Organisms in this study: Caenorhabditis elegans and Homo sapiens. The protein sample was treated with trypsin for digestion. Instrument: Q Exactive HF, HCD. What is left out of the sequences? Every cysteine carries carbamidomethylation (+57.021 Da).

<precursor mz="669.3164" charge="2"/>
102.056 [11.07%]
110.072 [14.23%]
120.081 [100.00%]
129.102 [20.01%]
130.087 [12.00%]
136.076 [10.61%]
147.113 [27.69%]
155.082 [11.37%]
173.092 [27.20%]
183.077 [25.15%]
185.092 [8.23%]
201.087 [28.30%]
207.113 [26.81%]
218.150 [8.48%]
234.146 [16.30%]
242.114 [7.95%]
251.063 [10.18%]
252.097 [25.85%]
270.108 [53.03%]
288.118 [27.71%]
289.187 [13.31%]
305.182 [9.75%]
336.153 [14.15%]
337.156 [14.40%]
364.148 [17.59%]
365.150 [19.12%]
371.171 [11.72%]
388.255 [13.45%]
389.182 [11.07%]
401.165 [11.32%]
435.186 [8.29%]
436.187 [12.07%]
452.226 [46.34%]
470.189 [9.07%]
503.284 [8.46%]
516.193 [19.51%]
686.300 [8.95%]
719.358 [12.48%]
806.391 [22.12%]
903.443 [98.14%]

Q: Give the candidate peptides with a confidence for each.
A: EASFPSTDDVAAK (99%)

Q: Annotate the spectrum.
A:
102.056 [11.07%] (a1)
110.072 [14.23%] (n/a)
120.081 [100.00%] (imm(F))
129.102 [20.01%] (y1-H2O)
130.087 [12.00%] (y1-NH3)
136.076 [10.61%] (n/a)
147.113 [27.69%] (y1)
155.082 [11.37%] (n/a)
173.092 [27.20%] (a2)
183.077 [25.15%] (b2-H2O)
185.092 [8.23%] (int PS)
201.087 [28.30%] (b2)
207.113 [26.81%] (n/a)
218.150 [8.48%] (y2)
234.146 [16.30%] (n/a)
242.114 [7.95%] (n/a)
251.063 [10.18%] (n/a)
252.097 [25.85%] (n/a)
270.108 [53.03%] (b3-H2O)
288.118 [27.71%] (b3)
289.187 [13.31%] (y3)
305.182 [9.75%] (n/a)
336.153 [14.15%] (n/a)
337.156 [14.40%] (n/a)
364.148 [17.59%] (n/a)
365.150 [19.12%] (n/a)
371.171 [11.72%] (n/a)
388.255 [13.45%] (y4)
389.182 [11.07%] (n/a)
401.165 [11.32%] (int PSTD)
435.186 [8.29%] (b4)
436.187 [12.07%] (n/a)
452.226 [46.34%] (y9 2+)
470.189 [9.07%] (n/a)
503.284 [8.46%] (y5)
516.193 [19.51%] (int PSTDD)
686.300 [8.95%] (n/a)
719.358 [12.48%] (y7)
806.391 [22.12%] (y8)
903.443 [98.14%] (y9)

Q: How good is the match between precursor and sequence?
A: The computed m/z is 669.3146; the error is therefore +2.7 ppm.

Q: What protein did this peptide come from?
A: Succinate dehydrogenase [ubiquinone] iron-sulfur subunit, mitochondrial (sdhb-1, Q09545, Caenorhabditis elegans), residues 33 to 45.